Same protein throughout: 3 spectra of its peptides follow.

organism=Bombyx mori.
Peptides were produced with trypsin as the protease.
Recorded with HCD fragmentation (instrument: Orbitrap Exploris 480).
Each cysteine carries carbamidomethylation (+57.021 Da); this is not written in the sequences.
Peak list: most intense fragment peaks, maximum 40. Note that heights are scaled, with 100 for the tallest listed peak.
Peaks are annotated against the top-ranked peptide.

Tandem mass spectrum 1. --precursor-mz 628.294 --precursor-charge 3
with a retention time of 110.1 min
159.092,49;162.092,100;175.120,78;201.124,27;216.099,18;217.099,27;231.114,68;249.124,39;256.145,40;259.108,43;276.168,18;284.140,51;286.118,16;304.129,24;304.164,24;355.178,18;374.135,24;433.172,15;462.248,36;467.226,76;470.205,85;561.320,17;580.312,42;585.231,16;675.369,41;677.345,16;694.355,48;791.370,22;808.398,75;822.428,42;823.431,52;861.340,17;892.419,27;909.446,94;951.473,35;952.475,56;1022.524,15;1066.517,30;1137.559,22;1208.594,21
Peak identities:
- imm(W), 159.092
- y1, 175.120
- internal TN, 216.099
- a2, 249.124
- internal PW-CO, 256.145
- b2-H2O, 259.108
- internal PW, 284.140
- y2, 304.164
- internal PWA, 355.178
- b3-H2O, 374.135
- y3, 467.226
- internal DPWA, 470.205
- y4, 580.312
- y5, 694.355
- y6-NH3, 791.370
- y6, 808.398
- b7, 861.340
- y7-NH3, 892.419
- y7, 909.446
- y8, 1022.524
- y9, 1137.559
- y10, 1208.594
Putative peptide: EFDPWADITNNLYER
Confidence: very high
Lower-ranked matches: nothing close

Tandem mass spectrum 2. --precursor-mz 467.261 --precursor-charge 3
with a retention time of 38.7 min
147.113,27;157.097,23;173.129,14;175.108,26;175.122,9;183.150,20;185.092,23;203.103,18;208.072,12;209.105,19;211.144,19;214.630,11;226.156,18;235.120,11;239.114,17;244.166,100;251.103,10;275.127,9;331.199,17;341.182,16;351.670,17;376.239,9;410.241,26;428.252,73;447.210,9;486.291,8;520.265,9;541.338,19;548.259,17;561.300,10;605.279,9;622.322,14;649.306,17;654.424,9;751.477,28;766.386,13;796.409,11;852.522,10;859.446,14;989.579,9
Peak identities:
- y1, 147.113
- y3-H2O^2+, 157.097
- a2, 175.108
- internal PL-CO, 183.150
- b2-H2O, 185.092
- b2, 203.103
- internal AH, 209.105
- internal PL, 211.144
- y4^2+, 214.630
- y2-H2O, 226.156
- internal HT, 239.114
- y2, 244.166
- internal HH, 275.127
- y3, 331.199
- y7^2+, 376.239
- y4-H2O, 410.241
- y4, 428.252
- internal TAHH, 447.210
- y9-H2O^2+, 486.291
- a5, 520.265
- y5, 541.338
- b5, 548.259
- b6, 649.306
- y6, 654.424
- y7, 751.477
- y8, 852.522
- b8, 859.446
- y9, 989.579
Putative peptide: TTAHHTPLIPSPK
Confidence: very high
Lower-ranked matches: nothing close

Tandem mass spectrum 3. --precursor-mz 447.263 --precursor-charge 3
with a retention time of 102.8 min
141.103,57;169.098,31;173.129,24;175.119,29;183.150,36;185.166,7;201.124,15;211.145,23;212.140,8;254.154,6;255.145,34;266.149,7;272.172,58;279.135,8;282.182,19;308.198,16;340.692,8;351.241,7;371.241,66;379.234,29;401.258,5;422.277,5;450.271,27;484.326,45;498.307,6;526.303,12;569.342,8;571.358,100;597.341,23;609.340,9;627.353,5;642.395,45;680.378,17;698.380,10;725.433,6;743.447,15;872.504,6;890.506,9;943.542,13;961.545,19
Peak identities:
- a2, 141.103
- b2, 169.098
- internal SL-CO, 173.129
- y1, 175.119
- internal PL-CO, 183.150
- internal SL, 201.124
- internal PL, 211.145
- y2-NH3, 255.145
- b3, 266.149
- y2, 272.172
- internal PLA, 282.182
- internal PPL, 308.198
- a4, 351.241
- y3, 371.241
- b4, 379.234
- a5, 422.277
- b5, 450.271
- y4, 484.326
- internal PPLAF, 526.303
- a6, 569.342
- y5, 571.358
- b6, 597.341
- internal PPLAFT, 627.353
- y6, 642.395
- b7-H2O, 680.378
- y7-H2O, 725.433
- y7, 743.447
- y8-H2O, 872.504
- y8, 890.506
- y9-H2O, 943.542
- y9, 961.545
Putative peptide: APPLAFTASLVPR
Confidence: very high
Lower-ranked matches: nothing close

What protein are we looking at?
Chitinase-related protein 1 (BmChiR1, Q9BLI6).

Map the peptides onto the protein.
APPLAFTASLVPR (163-175), EFDPWADITNNLYER (685-699), TTAHHTPLIPSPK (836-848).

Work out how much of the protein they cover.
Coverage: 41 of 1080 residues, 4%.